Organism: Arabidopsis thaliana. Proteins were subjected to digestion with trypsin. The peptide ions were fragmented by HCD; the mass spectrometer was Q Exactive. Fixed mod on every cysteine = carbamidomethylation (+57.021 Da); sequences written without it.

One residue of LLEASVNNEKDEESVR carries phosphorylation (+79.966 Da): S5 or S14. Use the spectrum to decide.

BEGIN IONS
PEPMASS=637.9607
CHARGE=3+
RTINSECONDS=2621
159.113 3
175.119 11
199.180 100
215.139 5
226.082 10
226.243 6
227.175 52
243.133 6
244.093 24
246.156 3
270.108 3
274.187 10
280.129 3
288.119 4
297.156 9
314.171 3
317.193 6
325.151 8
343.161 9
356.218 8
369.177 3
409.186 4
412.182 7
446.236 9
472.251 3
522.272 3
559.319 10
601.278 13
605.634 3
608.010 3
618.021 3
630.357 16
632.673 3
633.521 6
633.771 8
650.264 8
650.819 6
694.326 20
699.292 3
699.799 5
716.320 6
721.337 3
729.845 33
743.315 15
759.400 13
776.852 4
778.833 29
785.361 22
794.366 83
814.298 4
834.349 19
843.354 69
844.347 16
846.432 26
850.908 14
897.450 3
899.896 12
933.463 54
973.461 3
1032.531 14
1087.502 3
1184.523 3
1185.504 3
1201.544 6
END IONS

Looking at y10 2+ at 650.264, y11 2+ at 699.799 and y6 at 814.298, the match is with S14, not with S5. Site = S14; peptide = LLEASVNNEKDEES[Phospho]VR.

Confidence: confident, 99%
Ion assignments: 175.119 is y1; 274.187 is y2; 814.298 is y6; 650.264 is y10 2+; 699.799 is y11 2+; 743.315 is y12 2+; 778.833 is y13 2+; 843.354 is y14 2+; 899.896 is y15 2+; 227.175 is b2; 356.218 is b3; 472.251 is y4-H3PO4; 716.320 is y6-H3PO4; 973.461 is y8-H3PO4; 1087.502 is y9-H3PO4; 1201.544 is y10-H3PO4; 601.278 is y10-H3PO4 2+; 694.326 is y12-H3PO4 2+; 729.845 is y13-H3PO4 2+; 794.366 is y14-H3PO4 2+; 834.349 is y14-H2O 2+; 850.908 is y15-H3PO4 2+; 199.180 is a2; 215.139 is LE-CO internal; 243.133 is LE internal; 270.108 is EAS-H2O internal; 288.119 is EAS internal; 314.171 is LEA internal
Another precursor seems to contribute: ENVSSEALEAAR/2 at m/z 638.31, with 244.093 is b2; 246.156 is y2; 317.193 is y3; 343.161 is b3; 446.236 is y4; 559.319 is y5; 630.357 is y6; 759.400 is y7; 846.432 is y8; 933.463 is y9; 1032.531 is y10